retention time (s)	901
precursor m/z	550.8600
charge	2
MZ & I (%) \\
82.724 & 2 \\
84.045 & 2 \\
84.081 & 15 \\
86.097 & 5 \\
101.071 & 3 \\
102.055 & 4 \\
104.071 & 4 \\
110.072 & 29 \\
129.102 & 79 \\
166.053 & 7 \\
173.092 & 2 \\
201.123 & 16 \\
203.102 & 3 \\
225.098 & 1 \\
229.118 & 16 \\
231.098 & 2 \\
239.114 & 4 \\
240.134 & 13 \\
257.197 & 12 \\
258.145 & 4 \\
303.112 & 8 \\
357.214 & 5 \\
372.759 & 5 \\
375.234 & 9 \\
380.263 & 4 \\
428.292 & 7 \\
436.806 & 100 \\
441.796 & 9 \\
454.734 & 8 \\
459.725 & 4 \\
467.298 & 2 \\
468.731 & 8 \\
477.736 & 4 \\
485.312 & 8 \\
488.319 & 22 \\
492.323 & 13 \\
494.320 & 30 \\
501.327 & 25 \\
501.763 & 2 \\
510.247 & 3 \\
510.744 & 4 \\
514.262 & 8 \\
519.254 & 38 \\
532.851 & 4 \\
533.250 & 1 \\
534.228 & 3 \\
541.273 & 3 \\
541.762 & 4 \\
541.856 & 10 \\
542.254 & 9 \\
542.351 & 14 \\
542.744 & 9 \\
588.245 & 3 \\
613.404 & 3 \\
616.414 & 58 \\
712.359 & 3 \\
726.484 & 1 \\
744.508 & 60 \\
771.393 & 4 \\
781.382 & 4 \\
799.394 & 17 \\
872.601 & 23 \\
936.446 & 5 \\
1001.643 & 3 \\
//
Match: VEKKKIRSL
How sure: 99%
Runners-up: none
Mods: none | Cleavages seen: 7 of 8 | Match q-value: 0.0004 | Protein match: Large ribosomal subunit protein bL33m (MRPL33, O75394) | Taxon: Homo sapiens
Annotation: 375.234 y3+; 488.319 y4+; 616.414 y5+; 744.508 y6+; 372.759 y6++; 872.601 y7+; 436.806 y7++; 1001.643 y8+; 501.327 y8++; 229.118 b2+; 357.214 b3+; 485.312 b4+; 613.404 b5+; 726.484 b6+; 441.796 b7++; 428.292 y7-NH3++; 492.323 y8-H2O++; 467.298 b4-H2O+; 201.123 a2+; 541.856 prec-H2O++; 542.351 prec-NH3++; 240.134 int EK-H2O; 257.197 int KK; 258.145 int EK; 84.045 E-H2O immonium; 84.081 K-NH3 immonium; 86.097 L/I immonium; 102.055 E immonium

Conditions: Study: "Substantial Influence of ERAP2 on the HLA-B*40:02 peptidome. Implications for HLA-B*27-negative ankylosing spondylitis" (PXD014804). The specimen is from Homo sapiens. Conditions of this sample: strain: HMy2.C1R transfected with HLA-B*40:02; material: B lymphoblastoid cells; extract: HLA class I-bound peptides (W6/32 immunoaffinity, acid elution). The peptides under study were measured in the absence of a protease digestion step. Setup: Q Exactive, HCD.